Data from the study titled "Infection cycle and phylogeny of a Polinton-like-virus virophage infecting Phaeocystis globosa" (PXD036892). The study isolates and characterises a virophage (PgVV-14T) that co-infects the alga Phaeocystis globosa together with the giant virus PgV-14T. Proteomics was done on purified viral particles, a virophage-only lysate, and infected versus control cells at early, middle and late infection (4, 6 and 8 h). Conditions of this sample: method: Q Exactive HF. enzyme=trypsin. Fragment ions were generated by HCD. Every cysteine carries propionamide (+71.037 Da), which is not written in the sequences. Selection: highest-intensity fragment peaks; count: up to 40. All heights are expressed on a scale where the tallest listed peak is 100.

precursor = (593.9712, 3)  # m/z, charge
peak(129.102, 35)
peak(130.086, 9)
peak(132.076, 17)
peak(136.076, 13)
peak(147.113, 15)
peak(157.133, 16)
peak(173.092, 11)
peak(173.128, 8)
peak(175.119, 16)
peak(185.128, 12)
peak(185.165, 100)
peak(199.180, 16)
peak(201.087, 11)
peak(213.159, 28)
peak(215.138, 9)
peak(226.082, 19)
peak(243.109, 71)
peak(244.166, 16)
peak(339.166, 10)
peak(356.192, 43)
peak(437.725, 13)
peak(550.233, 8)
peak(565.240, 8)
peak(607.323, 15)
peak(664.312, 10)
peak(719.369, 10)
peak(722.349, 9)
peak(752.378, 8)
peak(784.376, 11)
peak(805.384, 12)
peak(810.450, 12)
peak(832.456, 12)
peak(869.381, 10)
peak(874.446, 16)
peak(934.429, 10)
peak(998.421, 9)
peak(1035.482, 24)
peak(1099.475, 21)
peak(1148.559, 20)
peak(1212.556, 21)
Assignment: VINQILTEM[Oxidation]DGM[Oxidation]GAKK
Assignment confidence: secure
Formula: C74H130N20O26S2
Precursor error: +0.6 ppm
Matched intensity: 55%
Bond coverage: 8 of 15
Measured neutral mass: 1778.892 Da
Order taken from the database: V1-I2, N3-I5, G11-K15
Ion assignments:
| m/z | ion |
|---|---|
| 129.10 | y1-H2O |
| 130.09 | y1-NH3 |
| 147.11 | y1 |
| 185.17 | a2 |
| 213.16 | b2 |
| 356.19 | int(INQ) |
| 607.32 | y6 |
| 722.35 | y7 |
| 752.38 | y14-CH4SO(2+) |
| 784.38 | y14(2+) |
| 805.38 | y8-CH4SO |
| 869.38 | y8 |
| 934.43 | y9-CH4SO |
| 998.42 | y9 |
| 1035.48 | y10-CH4SO |
| 1099.48 | y10 |
| 1148.56 | y11-CH4SO |
| 1212.56 | y11 |